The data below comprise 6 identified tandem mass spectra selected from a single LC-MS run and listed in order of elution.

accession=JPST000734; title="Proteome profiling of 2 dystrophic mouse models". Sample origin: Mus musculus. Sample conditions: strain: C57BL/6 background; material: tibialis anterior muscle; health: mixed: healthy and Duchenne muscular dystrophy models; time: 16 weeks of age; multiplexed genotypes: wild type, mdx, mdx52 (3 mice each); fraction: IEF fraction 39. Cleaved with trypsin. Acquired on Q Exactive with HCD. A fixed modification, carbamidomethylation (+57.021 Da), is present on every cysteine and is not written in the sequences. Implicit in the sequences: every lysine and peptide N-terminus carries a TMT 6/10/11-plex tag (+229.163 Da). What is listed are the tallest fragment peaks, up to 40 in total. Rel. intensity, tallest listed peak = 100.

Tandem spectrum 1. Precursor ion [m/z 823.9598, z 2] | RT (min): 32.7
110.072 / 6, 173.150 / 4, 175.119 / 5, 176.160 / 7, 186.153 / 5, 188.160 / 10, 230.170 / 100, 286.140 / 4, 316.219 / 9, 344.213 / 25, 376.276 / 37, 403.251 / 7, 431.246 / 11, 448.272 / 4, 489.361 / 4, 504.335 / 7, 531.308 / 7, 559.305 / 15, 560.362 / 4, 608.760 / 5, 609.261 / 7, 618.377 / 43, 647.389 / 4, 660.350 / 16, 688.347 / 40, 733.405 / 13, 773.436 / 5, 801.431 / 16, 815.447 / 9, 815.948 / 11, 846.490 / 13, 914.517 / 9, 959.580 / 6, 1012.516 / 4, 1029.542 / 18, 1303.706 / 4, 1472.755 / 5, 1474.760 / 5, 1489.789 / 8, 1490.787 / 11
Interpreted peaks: intact tag 230.170, a1 316.219, b1 344.213, y1 376.276, a2 403.251, b2 431.246, y2 504.335, a3 531.308, b3 559.305, y3 618.377, a4 660.350, b4 688.347, y4 733.405, a5 773.436, b5 801.431, p-NH3(2+) 815.447, p-NH3(2+)+i 815.948, y5 846.490, b6 914.517, y6 959.580, b7-NH3 1012.516, b7 1029.542, y9 1303.706
Top hit: NSQEILDNQK
Match probability: 0.99
Mods: only the fixed ones
Elemental formula: C64[13C]8H121N17[15N]2O24
Matched intensity: 81%
Protein: Interferon-induced very large GTPase 1 (Gvin1, Q80SU7)
Residues: 1854-1863
Taxon: Mus musculus

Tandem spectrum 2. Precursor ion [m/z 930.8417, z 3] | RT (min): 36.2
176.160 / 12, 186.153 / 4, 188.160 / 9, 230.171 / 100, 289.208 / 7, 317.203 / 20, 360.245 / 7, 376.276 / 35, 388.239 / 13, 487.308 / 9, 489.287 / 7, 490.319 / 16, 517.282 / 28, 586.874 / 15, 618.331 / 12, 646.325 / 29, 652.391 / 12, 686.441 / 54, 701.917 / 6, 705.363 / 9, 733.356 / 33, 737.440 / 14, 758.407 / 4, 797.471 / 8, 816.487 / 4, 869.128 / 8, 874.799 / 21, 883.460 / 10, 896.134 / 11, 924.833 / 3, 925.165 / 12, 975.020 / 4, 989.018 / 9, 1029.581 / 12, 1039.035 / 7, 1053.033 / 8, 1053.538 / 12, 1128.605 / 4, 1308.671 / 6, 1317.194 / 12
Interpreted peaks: intact tag 230.171, a1 289.208, b1 317.203, a2 360.245, y1 376.276, b2 388.239, internal-EK 487.308, a3 489.287, y2 490.319, b3 517.282, y6(2+) 586.874, a4 618.331, b4 646.325, y4 686.441, y8(2+) 701.917, a5 705.363, b5 733.356, y9(2+) 737.440, y5-H2O 797.471, p-H2O(3+) 924.833, p-NH3(3+) 925.165, y15(2+) 1029.581, b16(2+) 1053.033, b16(2+)+i 1053.538, y17-H2O(2+) 1128.605
Top hit: SAEESPSGTLEATEKEPVNK
Match probability: 0.99
Mods: only the fixed ones
Elemental formula: C111[13C]12H203N26[15N]3O43
Matched intensity: 78%

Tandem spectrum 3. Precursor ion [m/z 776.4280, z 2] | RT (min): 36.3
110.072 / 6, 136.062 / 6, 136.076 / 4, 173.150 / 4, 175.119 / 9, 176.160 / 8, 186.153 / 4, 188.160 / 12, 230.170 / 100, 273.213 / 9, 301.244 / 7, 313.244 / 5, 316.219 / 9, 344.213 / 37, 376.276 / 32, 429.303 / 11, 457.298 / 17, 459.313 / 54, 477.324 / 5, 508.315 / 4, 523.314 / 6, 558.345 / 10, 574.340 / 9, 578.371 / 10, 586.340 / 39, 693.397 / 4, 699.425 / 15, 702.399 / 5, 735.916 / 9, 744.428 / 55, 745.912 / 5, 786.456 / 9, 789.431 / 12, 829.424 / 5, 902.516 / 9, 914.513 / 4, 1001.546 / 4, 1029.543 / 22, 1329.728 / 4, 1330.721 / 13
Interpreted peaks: intact tag 230.170, a1 316.219, b1 344.213, y1 376.276, a2 429.303, b2 457.298, y2-CH4SO 459.313, y2 523.314, a3 558.345, y3-CH4SO 574.340, b3 586.340, b4 699.425, y4-CH4SO 702.399, p-CH4SO(2+) 744.428, b5 786.456, y5-CH4SO 789.431, y6-CH4SO 902.516, b6 914.513, a7 1001.546, b7 1029.543
Top hit: NLELSQDM[Oxidation]K
Match probability: 0.99
Mods: oxidation on M8
Elemental formula: C60[13C]8H116N14[15N]2O22S
Matched intensity: 78%
Protein: Protein phosphatase 1 regulatory subunit 21 (Ppp1r21, Q3TDD9)
Residues: 381-389
Taxon: Mus musculus

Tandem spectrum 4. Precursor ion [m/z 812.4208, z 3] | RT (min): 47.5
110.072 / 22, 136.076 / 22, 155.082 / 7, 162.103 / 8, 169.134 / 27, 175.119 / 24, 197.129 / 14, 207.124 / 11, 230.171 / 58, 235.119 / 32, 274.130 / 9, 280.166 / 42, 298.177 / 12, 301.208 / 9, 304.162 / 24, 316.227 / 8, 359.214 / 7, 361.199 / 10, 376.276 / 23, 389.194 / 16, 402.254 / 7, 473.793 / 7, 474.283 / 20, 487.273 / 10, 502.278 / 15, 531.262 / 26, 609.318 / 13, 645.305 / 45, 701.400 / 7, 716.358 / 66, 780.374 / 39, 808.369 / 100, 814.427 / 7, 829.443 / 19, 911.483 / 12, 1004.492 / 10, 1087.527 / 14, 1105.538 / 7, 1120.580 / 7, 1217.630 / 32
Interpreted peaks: H immonium 110.072, Y immonium 136.076, internal-PG 155.082, internal-PV-CO 169.134, y1 175.119, internal-PV 197.129, internal-PH-CO 207.124, intact tag 230.171, internal-PH 235.119, internal-PVT-H2O 280.166, internal-PVT 298.177, y2 304.162, b1 359.214, internal-PGPH 389.194, internal-PGPHL 502.278, b3 531.262, y11(2+) 609.318, b5 645.305, y6 716.358, a6 780.374, b6 808.369, y7 829.443, b8 1004.492, b9-H2O 1087.527, b9 1105.538, y10 1120.580, y11 1217.630
Top hit: EGDGGYPVTIPGPHLPVSEER
Match probability: 0.99
Mods: only the fixed ones
Elemental formula: C105[13C]4H168N27[15N]O35
Matched intensity: 84%
Protein: Rho guanine nucleotide exchange factor 12 (Arhgef12, Q8R4H2)
Residues: 1227-1247
Taxon: Mus musculus

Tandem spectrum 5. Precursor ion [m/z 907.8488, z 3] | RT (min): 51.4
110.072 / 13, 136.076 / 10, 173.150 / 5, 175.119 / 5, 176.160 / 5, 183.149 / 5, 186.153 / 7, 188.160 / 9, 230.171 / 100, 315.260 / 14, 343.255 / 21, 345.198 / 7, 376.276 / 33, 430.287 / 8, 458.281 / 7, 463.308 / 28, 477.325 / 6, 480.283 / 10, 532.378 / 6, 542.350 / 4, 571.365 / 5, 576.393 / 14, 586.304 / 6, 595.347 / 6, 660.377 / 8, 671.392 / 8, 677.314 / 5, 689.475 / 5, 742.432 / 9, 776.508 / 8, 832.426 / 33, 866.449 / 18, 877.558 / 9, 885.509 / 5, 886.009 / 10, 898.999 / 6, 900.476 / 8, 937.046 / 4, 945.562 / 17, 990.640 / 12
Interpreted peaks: intact tag 230.171, a1 315.260, b1 343.255, y1 376.276, b2 430.287, y2 463.308, y3 576.393, b7(2+) 595.347, b4 660.377, y4 689.475, y5 776.508, b6 832.426, b12(2+) 866.449, y6 877.558, y13-NH3(2+) 937.046, y13(2+) 945.562, y7 990.640
Top hit: ISTEGDKANNQDLTSLLSK
Match probability: 0.99
Mods: only the fixed ones
Elemental formula: C108[13C]12H204N27[15N]3O40
Matched intensity: 68%
Protein: Protein phosphatase 1 regulatory subunit 3A (Ppp1r3a, Q99MR9)
Residues: 535-553
Taxon: Mus musculus

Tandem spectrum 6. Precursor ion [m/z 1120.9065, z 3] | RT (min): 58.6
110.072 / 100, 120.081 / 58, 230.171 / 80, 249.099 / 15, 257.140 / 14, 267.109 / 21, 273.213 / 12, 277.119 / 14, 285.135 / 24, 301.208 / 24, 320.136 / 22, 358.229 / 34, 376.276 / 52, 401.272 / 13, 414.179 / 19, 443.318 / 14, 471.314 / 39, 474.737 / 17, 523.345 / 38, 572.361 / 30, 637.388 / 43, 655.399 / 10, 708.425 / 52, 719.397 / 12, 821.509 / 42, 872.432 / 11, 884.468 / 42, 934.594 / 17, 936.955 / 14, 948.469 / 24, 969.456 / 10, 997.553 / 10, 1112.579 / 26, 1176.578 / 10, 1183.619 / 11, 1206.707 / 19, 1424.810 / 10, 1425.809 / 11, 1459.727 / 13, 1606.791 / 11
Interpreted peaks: H immonium 110.072, F immonium 120.081, intact tag 230.171, internal-HE-H2O 249.099, internal-FH-CO 257.140, internal-HE 267.109, a1 273.213, internal-FE 277.119, internal-FH 285.135, b1 301.208, b2 358.229, y1 376.276, internal-EFH 414.179, a3 443.318, b3 471.314, y2 523.345, b4 572.361, y3 637.388, b5-CH4SO 655.399, y4 708.425, b5 719.397, y5 821.509, b7-CH4SO 884.468, y6 934.594, b7 948.469, b8-CH4SO 997.553, b9-CH4SO 1112.579, b9 1176.578, b10-CH4SO 1183.619, y9 1206.707, y11 1424.810, y11+i 1425.809, b12-CH4SO 1459.727, b13-CH4SO 1606.791
Top hit: AGLTM[Oxidation]NDIDAFEFHEAFSGQILANFK
Match probability: 0.99
Mods: oxidation on M5
Elemental formula: C147[13C]8H232N34[15N]2O45S
Matched intensity: 92%
Protein: Trifunctional enzyme subunit beta, mitochondrial (Hadhb, Q99JY0)
Residues: 367-392
Taxon: Mus musculus